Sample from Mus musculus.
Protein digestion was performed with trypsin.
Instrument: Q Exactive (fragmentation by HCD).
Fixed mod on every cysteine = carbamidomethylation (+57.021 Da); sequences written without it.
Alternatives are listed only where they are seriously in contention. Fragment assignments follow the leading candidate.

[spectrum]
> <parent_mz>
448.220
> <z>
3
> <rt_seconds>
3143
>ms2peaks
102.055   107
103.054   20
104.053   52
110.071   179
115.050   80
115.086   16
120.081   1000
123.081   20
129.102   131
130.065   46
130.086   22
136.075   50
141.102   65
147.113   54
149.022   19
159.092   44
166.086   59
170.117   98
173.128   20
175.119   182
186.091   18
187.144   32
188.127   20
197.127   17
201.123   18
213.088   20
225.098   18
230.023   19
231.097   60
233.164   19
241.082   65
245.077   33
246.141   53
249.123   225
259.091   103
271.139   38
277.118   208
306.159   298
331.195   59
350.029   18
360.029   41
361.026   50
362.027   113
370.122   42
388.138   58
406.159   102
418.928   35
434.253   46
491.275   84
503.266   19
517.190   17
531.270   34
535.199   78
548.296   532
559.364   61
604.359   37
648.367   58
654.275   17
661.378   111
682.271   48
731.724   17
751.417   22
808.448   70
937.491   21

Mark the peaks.
175.12 → y1
306.16 → y2
548.30 → y3
661.38 → y4
331.20 → y4 2+
808.45 → y5
937.49 → y6
277.12 → b2
406.16 → b3
535.20 → b4
682.27 → b5
531.27 → y3-NH3
517.19 → b4-H2O
249.12 → a2
654.28 → a5
231.10 → EE-CO internal
241.08 → EE-H2O internal
259.09 → EE internal
102.06 → imm(E)
104.05 → imm(M)
120.08 → imm(F)

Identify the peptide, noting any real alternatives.
FEEEFIK(gg)MR
P(correct): 0.99
Other candidates: n/a

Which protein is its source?
Sorting nexin-9 (Snx9, Q91VH2), residues 319 to 327.